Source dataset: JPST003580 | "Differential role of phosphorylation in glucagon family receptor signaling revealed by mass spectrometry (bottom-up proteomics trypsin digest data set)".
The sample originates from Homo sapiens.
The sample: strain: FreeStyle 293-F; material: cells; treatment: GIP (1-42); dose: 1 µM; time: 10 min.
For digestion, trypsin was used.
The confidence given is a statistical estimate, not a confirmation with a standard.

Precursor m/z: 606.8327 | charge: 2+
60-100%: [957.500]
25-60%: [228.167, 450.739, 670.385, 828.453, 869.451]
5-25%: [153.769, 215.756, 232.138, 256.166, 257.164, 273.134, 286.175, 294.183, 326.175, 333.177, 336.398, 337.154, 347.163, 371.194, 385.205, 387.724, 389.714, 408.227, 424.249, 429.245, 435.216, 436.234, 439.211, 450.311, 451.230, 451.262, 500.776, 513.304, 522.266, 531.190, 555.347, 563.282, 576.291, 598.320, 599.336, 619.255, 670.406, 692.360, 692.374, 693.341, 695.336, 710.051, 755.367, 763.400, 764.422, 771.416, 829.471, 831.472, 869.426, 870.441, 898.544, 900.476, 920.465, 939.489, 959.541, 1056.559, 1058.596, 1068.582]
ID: [Carbamidomethyl]-VVEGTPLIDGR (80%)
Measured neutral mass: 1211.651 Da
Matched peaks:
957.500 → y9
670.385 → y6
828.453 → y8
228.167 → a2
385.205 → b3
232.138 → y2
939.489 → y9-H2O
598.320 → prec-NH3++
1056.559 → y10
347.163 → y3
256.166 → b2